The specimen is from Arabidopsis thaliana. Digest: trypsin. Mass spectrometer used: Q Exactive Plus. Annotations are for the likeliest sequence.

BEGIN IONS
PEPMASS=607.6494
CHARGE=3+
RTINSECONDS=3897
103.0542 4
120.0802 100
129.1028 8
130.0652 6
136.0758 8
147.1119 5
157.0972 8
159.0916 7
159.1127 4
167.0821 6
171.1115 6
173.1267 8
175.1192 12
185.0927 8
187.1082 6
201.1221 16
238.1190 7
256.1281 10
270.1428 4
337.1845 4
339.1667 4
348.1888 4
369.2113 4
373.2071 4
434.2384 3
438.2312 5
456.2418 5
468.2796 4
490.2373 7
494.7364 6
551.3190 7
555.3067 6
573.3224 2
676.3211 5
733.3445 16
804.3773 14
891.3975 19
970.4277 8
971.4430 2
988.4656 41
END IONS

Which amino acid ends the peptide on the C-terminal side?
The residue is arginine (R).

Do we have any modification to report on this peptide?
No, nothing to report.

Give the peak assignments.
175.1192 [y1 +R]; 490.2373 [y3 +WE]; 676.3211 [y4 +W]; 733.3445 [y5 +G]; 804.3773 [y6 +A]; 891.3975 [y7 +S]; 988.4656 [y8 +P]; 494.7364 [y8 2+]; 201.1221 [b2 +IS]; 573.3224 [b6]; 971.4430 [y8-NH3]; 270.1428 [b3-H2O]; 369.2113 [b4-H2O]; 468.2796 [b5-H2O]; 555.3067 [b6-H2O]; 173.1267 [a2]; 157.0972 [internal PS-CO]; 159.1127 [internal SV-CO]; 167.0821 [internal PS-H2O]; 185.0927 [internal PS]; 187.1082 [internal SV]; 238.1190 [internal PSA-H2O]; 256.1281 [internal PSA]; 348.1888 [internal SLF]; 373.2071 [internal SSVV]; 120.0802 [imm(F)]; 159.0916 [imm(W)]

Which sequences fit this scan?
1) ISSVVSLFPSAGWWER 99%

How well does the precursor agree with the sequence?
The mass error is +0.4 ppm, as the calculated m/z is 607.6492.